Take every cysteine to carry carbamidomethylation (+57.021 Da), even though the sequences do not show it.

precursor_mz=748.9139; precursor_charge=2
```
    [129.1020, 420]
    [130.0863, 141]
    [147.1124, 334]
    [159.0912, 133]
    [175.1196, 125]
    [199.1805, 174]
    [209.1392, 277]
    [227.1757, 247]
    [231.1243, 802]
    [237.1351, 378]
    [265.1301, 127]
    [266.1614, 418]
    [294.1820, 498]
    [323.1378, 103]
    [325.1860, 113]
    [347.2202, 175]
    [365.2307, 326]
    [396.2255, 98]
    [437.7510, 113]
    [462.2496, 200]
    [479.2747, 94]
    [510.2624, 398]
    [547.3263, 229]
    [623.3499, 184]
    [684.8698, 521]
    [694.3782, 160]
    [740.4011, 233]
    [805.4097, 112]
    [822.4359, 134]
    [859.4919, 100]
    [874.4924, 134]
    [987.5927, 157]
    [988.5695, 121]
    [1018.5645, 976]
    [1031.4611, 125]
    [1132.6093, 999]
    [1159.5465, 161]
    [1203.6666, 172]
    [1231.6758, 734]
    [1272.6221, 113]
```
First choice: KHVNPVQALSEFK
P(correct): 99%
Modifications: none; Explained intensity: 77%; Backbone bonds with an ion: 10 of 12; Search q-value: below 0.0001; Precursor neutral mass: 1495.813 Da
Assigned peaks: y1-H2O (129.1020), y1-NH3 (130.0863), y1 (147.1124), internal-HV-CO (209.1392), internal-HV (237.1351), b2 (266.1614), y2 (294.1820), internal-PVQ (325.1860), b3-H2O (347.2202), b3 (365.2307), internal-PVQA (396.2255), b8²⁺ (437.7510), b4-NH3 (462.2496), b4 (479.2747), y4 (510.2624), y5 (623.3499), y12²⁺ (684.8698), y6 (694.3782), precursor-NH3²⁺ (740.4011), y7-NH3 (805.4097), y7 (822.4359), b8 (874.4924), b9 (987.5927), y9 (1018.5645), y10 (1132.6093), b11 (1203.6666), y11 (1231.6758)

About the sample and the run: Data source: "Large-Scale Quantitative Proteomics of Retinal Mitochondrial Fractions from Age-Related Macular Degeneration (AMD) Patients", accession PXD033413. Source species: Homo sapiens. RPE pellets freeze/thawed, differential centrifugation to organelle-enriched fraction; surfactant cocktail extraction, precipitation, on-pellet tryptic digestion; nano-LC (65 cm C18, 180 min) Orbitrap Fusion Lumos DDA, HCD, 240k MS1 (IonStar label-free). Recorded for this sample: material: retinal pigment epithelium, organelle-enriched fraction; clinical group: early AMD (Minnesota Grading System stage 2). Digestion protease: trypsin. MS instrument: Orbitrap Fusion Lumos.